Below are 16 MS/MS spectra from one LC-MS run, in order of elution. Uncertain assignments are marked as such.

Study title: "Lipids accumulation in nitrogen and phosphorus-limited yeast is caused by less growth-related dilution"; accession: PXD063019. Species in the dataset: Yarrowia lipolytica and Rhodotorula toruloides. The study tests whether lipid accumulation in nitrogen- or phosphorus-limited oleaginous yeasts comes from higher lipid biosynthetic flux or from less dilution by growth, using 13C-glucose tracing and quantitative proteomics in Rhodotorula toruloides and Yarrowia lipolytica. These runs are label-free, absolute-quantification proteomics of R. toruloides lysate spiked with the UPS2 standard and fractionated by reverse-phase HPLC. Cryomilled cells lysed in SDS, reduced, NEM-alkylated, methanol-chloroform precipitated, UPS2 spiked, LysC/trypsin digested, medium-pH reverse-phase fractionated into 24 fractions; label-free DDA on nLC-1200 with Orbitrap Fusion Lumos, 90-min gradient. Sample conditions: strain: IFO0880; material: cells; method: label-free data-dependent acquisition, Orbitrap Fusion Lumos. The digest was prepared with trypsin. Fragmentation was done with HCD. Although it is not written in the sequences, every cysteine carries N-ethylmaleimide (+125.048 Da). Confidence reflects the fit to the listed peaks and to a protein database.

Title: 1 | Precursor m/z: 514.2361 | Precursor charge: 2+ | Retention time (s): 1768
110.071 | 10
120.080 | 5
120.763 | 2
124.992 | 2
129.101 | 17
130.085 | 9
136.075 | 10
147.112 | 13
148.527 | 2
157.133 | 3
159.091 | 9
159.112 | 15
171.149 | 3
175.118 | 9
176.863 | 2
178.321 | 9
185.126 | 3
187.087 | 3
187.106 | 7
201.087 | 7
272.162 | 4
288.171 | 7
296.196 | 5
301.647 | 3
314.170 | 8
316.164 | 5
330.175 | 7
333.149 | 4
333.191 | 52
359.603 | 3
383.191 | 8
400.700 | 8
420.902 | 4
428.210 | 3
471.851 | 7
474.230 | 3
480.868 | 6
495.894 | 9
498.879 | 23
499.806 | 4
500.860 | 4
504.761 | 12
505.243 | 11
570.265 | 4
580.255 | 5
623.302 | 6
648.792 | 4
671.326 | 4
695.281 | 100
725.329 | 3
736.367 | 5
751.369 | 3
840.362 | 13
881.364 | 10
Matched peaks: -
Candidates: no reliable match

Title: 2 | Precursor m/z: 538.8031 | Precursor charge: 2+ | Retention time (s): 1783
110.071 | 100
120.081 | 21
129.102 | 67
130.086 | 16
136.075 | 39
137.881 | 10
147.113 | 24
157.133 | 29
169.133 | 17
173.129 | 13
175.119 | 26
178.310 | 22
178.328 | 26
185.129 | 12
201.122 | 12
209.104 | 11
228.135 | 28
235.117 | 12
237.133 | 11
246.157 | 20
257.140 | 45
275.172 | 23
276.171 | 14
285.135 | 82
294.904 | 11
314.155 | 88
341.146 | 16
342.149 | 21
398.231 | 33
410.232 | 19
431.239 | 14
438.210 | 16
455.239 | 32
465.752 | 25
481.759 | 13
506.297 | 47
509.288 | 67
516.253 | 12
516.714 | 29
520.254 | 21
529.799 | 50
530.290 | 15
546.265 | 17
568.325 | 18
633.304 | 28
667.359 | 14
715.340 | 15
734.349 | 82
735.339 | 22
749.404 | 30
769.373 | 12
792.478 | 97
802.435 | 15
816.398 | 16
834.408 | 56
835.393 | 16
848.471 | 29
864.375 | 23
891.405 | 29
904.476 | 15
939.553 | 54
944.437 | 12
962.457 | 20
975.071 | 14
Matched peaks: -
Candidates: no peptide assigned

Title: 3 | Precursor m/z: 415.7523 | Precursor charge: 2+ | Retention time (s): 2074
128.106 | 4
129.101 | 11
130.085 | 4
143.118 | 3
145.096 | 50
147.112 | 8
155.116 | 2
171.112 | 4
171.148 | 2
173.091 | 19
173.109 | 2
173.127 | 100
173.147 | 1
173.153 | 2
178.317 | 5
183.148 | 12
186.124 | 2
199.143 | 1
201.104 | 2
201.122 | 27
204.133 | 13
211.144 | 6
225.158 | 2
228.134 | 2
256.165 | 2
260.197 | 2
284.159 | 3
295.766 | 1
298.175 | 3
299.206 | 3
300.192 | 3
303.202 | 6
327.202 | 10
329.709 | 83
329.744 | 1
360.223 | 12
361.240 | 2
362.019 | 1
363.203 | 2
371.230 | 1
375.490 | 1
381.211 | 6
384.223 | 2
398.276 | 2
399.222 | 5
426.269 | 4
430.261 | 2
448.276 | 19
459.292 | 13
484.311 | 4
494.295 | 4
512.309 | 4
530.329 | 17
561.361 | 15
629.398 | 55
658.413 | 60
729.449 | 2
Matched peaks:
147.112 y1 +K
260.197 y2 +L
361.240 y3 +T
448.276 y4 +S
561.361 y5 +L
658.413 y6 +P
329.709 y6^2
729.449 y7 +A
173.091 b2 +TA
129.101 y1-18
130.085 y1-17
430.261 y4-18
145.096 a2
173.127 internal LS-28
183.148 internal PL-28
201.122 internal LS
211.144 internal PL
298.175 internal PLS
399.222 internal PLST
512.309 internal PLSTL
Candidates:
1. TAPLSTLK - 99%
Molecular formula: C37H67N9O12
Error: -1.0 ppm
Bonds covered: 7 of 7
Residues the ladder does not order: none

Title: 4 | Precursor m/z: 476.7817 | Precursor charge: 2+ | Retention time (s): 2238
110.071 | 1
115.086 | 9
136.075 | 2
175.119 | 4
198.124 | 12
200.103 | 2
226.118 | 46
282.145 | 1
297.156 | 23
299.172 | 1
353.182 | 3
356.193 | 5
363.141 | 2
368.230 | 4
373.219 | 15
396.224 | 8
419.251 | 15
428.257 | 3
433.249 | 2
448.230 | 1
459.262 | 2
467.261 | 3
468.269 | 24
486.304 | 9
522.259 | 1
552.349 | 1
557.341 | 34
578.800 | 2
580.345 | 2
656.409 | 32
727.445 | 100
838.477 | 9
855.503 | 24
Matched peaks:
175.119 y1 +R
373.219 y3 +PT
486.304 y4 +L
557.341 y5 +A
656.409 y6 +V
727.445 y7 +A
855.503 y8 +Q
428.257 y8^2
226.118 b2 +PQ
297.156 b3 +A
396.224 b4 +V
467.261 b5 +A
580.345 b6 +L
356.193 y3-17
838.477 y8-17
419.251 y8-18^2
198.124 a2
368.230 a4
552.349 a6
468.269 parent-17^2
200.103 internal QA
299.172 internal QAV
Candidates:
1. PQAVALPTR - 90%
Molecular formula: C42H73N13O12
Error: -1.4 ppm
Bonds covered: 7 of 8
Residues the ladder does not order: P7-T8

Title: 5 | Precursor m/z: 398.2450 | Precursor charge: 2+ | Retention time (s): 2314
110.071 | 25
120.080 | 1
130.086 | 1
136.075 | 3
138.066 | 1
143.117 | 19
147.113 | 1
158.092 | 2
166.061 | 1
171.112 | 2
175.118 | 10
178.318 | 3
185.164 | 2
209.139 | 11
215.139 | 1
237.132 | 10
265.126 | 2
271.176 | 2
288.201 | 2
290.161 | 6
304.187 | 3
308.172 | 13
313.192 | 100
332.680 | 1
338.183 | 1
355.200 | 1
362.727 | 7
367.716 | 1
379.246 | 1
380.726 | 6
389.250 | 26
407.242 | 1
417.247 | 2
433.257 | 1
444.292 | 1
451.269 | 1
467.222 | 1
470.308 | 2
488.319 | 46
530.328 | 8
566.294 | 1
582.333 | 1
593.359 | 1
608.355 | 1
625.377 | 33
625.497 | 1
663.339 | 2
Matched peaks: -
Candidates: no reliable match

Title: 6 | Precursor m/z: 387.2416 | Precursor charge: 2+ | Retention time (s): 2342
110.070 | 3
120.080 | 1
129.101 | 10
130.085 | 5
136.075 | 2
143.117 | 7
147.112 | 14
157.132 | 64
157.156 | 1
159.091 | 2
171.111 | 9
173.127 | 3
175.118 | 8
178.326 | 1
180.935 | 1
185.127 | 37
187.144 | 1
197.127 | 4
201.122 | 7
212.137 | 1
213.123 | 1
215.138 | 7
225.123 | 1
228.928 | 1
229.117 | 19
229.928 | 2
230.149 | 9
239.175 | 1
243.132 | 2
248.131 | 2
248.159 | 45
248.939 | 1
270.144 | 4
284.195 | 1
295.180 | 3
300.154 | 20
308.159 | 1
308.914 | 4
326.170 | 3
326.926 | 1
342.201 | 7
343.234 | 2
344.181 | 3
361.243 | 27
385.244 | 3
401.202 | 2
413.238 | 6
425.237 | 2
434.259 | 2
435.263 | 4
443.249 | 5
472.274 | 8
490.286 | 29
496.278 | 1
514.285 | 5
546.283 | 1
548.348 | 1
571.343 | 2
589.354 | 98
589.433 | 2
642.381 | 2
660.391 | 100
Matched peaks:
147.112 y1 +K
248.159 y2 +T
361.243 y3 +I
490.286 y4 +E
589.354 y5 +V
295.180 y5^2
660.391 y6 +A
185.127 b2 +LA
284.195 b3 +V
413.238 b4 +E
129.101 y1-18
130.085 y1-17
230.149 y2-18
343.234 y3-18
472.274 y4-18
571.343 y5-18
642.381 y6-18
157.132 a2
385.244 a4
143.117 internal AV-28
171.111 internal AV
187.144 internal IT-28
197.127 internal IT-18
201.122 internal VE-28
215.138 internal IT
225.123 internal EI-18
229.117 internal VE
243.132 internal EI
300.154 internal AVE
326.170 internal EIT-18
342.201 internal VEI
344.181 internal EIT
443.249 internal VEIT
Candidates:
1. LAVEITK - 95%
Molecular formula: C35H64N8O11
Error: -1.0 ppm
Bonds covered: 6 of 6
Residues the ladder does not order: none

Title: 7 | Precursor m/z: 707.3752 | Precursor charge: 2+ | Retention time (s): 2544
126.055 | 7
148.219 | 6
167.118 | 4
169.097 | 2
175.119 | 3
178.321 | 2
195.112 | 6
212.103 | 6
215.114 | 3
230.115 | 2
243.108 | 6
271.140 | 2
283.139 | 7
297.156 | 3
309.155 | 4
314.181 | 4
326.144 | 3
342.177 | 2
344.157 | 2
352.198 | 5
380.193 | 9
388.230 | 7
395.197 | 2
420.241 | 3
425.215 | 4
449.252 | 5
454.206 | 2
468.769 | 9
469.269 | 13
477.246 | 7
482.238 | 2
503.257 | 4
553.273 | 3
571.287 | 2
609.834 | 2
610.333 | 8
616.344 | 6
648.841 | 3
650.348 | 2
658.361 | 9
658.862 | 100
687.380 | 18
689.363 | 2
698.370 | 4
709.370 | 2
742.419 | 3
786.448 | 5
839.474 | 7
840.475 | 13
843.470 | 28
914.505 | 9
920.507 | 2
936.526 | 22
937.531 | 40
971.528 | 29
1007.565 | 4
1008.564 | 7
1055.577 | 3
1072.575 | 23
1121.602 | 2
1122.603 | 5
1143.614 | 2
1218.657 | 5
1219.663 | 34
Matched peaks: -
Candidates: no confident match

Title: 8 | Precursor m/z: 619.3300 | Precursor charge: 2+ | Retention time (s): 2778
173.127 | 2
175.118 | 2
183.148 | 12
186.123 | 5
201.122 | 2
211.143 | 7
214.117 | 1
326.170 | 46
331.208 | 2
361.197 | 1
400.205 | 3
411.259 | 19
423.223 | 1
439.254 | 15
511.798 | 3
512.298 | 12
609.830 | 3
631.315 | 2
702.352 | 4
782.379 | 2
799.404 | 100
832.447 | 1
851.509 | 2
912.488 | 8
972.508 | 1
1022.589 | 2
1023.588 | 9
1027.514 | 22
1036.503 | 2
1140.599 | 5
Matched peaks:
175.118 y1 +R
331.208 y3 +GV
631.315 y6 +GNE
702.352 y7 +A
799.404 y8 +P
400.205 y8^2
912.488 y9 +I
1027.514 y10 +D
1140.599 y11 +L
211.143 b2 +PL
326.170 b3 +D
439.254 b4 +I
782.379 y8-17
183.148 a2
411.259 a4
Candidates:
1. PLDIPAGNEGVR - 90%
Molecular formula: C53H88N16O18
Error: -0.6 ppm
Bonds covered: 8 of 11
Residues the ladder does not order: G7-E9, G10-V11

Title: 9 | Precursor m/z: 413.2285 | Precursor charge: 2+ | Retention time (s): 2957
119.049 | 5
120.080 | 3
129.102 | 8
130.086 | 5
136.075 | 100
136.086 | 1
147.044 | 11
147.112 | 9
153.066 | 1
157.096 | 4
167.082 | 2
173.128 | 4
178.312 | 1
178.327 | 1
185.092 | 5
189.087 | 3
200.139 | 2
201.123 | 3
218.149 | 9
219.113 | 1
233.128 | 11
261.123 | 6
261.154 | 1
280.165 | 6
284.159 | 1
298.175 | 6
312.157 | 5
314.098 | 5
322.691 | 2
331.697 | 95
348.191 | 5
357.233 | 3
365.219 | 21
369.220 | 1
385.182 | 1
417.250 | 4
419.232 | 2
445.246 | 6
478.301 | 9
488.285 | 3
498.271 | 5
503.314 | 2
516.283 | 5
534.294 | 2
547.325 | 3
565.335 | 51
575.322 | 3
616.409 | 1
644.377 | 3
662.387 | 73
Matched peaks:
147.112 y1 +K
218.149 y2 +A
365.219 y3 +F
478.301 y4 +I
565.335 y5 +S
662.387 y6 +P
331.697 y6^2
261.123 b2 +YP
129.102 y1-18
130.086 y1-17
200.139 y2-18
201.123 y2-17
348.191 y3-17
547.325 y5-18
644.377 y6-18
322.691 y6-18^2
233.128 a2
157.096 internal PS-28
167.082 internal PS-18
185.092 internal PS
219.113 internal FA
280.165 internal PSI-18
298.175 internal PSI
445.246 internal PSIF
516.283 internal PSIFA
120.080 immonium F
136.075 immonium Y
Candidates:
1. YPSIFAK - 98%
Molecular formula: C41H60N8O10
Error: -1.0 ppm
Bonds covered: 6 of 6
Residues the ladder does not order: none

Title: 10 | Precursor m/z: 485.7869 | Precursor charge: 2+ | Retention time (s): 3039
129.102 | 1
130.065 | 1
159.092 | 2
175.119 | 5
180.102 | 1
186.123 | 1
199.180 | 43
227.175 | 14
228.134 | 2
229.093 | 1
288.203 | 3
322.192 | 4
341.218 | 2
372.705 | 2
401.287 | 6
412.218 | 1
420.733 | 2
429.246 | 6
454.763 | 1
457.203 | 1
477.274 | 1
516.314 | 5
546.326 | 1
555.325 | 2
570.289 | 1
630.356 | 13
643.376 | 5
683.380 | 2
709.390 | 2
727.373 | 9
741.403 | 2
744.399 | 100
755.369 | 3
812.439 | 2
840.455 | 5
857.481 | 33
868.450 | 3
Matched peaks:
175.119 y1 +R
288.203 y2 +L
401.287 y3 +L
516.314 y4 +D
630.356 y5 +N
744.399 y6 +N
372.705 y6^2
857.481 y7 +L
429.246 y7^2
227.175 b2 +IL
341.218 b3 +N
570.289 b5 +ND
727.373 y6-17
840.455 y7-17
420.733 y7-17^2
199.180 a2
477.274 parent-17^2
228.134 internal LN
229.093 internal NN
457.203 internal LNND
Candidates:
1. ILNNDLLR - 99%
Molecular formula: C42H75N13O13
Error: -1.5 ppm
Bonds covered: 7 of 7
Residues the ladder does not order: none

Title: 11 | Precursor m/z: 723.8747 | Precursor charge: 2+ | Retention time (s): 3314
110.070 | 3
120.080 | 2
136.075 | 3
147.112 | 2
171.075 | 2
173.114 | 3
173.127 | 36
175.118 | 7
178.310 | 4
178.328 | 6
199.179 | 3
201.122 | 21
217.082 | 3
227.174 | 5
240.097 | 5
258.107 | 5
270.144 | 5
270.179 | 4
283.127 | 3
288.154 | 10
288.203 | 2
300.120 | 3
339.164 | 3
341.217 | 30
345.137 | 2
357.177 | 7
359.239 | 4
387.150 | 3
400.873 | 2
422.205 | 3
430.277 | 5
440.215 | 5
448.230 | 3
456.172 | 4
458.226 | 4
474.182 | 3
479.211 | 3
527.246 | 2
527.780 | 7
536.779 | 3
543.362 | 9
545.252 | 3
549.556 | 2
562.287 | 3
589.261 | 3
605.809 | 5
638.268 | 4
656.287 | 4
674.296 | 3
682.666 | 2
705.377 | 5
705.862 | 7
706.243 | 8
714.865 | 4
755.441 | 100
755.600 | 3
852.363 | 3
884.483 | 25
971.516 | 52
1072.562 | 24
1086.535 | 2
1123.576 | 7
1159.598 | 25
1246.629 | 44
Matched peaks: -
Candidates: unidentified

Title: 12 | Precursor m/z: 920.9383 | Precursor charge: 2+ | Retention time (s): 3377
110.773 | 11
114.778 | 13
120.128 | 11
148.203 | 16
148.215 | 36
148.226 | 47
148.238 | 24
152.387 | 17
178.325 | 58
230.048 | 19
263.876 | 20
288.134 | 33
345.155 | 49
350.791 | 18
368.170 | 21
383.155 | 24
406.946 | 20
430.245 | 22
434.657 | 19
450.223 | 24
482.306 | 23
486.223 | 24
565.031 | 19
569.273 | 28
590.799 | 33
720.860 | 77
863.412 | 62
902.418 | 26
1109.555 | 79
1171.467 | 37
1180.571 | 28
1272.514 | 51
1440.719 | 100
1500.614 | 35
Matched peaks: -
Candidates: unassigned

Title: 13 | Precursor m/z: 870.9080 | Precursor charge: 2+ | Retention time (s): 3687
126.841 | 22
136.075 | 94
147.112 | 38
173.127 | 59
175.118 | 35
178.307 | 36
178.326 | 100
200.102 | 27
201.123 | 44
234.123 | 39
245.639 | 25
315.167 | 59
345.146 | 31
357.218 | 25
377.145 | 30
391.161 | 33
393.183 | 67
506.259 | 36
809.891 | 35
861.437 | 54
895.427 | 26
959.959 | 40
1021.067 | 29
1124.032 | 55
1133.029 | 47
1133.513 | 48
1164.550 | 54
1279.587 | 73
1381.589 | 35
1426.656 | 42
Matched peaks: -
Candidates: none found

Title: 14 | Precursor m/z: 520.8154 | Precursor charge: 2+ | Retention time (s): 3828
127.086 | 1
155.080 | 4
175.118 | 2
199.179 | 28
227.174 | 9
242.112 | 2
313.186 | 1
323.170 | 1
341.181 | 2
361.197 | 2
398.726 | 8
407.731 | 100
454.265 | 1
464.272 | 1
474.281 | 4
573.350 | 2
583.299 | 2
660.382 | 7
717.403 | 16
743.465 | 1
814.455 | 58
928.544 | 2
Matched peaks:
175.118 y1 +R
361.197 y2 +W
474.281 y3 +I
573.350 y4 +V
660.382 y5 +S
717.403 y6 +G
814.455 y7 +P
407.731 y7^2
464.272 y8^2 +I
227.174 b2 +II
398.726 y7-18^2
199.179 a2
127.086 internal PG-28
155.080 internal PG
242.112 internal PGS
341.181 internal PGSV
454.265 internal PGSVI
Candidates:
1. IIPGSVIWR - 99%
Molecular formula: C50H81N13O11
Error: -1.5 ppm
Bonds covered: 8 of 8
Residues the ladder does not order: none

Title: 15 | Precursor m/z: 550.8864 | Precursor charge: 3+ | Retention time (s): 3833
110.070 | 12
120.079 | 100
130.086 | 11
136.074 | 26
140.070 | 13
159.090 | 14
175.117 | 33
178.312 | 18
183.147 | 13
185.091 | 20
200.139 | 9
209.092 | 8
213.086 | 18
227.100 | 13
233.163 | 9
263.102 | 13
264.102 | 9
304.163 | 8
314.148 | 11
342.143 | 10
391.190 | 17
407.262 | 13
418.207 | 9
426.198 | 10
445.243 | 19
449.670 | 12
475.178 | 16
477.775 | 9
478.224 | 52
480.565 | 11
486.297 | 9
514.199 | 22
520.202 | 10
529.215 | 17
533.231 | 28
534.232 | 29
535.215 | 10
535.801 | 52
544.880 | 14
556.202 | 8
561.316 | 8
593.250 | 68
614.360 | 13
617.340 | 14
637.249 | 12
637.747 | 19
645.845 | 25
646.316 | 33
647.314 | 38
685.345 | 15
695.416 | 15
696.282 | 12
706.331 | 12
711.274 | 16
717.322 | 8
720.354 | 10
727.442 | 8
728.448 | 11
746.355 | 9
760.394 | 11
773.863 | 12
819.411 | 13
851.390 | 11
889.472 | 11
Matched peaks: -
Candidates: unidentified

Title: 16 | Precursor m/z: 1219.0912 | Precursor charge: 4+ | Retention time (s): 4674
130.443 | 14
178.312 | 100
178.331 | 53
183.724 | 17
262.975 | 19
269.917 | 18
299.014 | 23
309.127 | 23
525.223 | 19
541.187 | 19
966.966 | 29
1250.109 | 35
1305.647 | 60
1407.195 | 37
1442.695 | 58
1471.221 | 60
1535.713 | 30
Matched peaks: -
Candidates: not identified